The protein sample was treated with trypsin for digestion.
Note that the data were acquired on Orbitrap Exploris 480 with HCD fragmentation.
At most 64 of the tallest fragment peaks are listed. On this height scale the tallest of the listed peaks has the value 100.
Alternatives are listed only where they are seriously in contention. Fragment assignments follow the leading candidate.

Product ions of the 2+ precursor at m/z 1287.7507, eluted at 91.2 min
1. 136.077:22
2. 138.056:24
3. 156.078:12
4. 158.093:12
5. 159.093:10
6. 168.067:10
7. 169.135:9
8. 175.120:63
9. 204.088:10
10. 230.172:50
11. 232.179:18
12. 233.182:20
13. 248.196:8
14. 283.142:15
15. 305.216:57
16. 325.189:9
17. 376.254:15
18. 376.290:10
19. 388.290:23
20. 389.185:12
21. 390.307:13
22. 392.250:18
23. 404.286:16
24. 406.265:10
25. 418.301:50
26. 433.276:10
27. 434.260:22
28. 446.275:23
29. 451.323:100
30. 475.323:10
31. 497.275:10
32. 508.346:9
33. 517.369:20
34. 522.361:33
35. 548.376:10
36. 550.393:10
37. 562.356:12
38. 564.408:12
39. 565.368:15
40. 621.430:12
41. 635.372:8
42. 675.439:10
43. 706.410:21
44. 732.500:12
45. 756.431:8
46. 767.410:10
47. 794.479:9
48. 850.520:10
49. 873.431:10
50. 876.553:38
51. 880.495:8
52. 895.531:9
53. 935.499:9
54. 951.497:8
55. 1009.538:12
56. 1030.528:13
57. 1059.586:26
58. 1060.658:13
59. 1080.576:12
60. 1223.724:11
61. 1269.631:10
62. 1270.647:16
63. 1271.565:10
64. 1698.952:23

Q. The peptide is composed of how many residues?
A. A total of 15 residues.

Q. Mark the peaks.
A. y_1 451.323, y_2 522.361, y_3 621.430, y_6 876.553, b_1 434.260, b_3 767.410, b_4 880.495, b_5 1009.538, b_6 1080.576, b_9 1698.952, y_4-NH3 675.439, a_1 406.265, immonium W 159.093, whole tag 305.216

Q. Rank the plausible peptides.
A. [+304.2071]-EWFLEAAK[+304.2071]DPSAVAK[+304.2071], confident

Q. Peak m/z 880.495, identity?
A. m/z 880.495 corresponds to b_4, i.e. the first 4 residues (EWFL), charge 1+.

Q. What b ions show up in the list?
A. b1, b3, b4, b5, b6 and b9.